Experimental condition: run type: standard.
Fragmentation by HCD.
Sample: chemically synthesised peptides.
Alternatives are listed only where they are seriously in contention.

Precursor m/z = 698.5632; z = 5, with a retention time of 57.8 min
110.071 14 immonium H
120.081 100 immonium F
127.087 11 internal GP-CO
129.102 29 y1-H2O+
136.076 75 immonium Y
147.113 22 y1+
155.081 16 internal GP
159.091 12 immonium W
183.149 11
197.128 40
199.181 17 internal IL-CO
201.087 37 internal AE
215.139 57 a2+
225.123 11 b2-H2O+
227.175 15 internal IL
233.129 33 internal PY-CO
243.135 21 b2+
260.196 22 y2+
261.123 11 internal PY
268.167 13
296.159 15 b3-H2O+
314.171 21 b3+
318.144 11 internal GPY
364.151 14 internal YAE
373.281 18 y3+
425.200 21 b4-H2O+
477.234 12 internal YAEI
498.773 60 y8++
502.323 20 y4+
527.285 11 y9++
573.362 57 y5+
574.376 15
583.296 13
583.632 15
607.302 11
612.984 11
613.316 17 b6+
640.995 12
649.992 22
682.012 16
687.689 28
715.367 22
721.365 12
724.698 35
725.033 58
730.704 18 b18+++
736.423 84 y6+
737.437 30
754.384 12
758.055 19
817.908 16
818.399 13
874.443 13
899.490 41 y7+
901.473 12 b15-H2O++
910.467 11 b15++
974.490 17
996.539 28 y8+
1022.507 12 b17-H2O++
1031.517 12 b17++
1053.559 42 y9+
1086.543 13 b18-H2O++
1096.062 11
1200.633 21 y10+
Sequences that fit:
* ELAELGWKFLNLMHHNQQVFGPYYAEILK [99%]
Modified residues: none | Theoretical neutral mass: 3487.7751 Da | Error: +1.3 ppm | Explained intensity: 70% | Residues whose order the peaks leave open: E1-L2, E4-G6, W7-H15, N16-Q17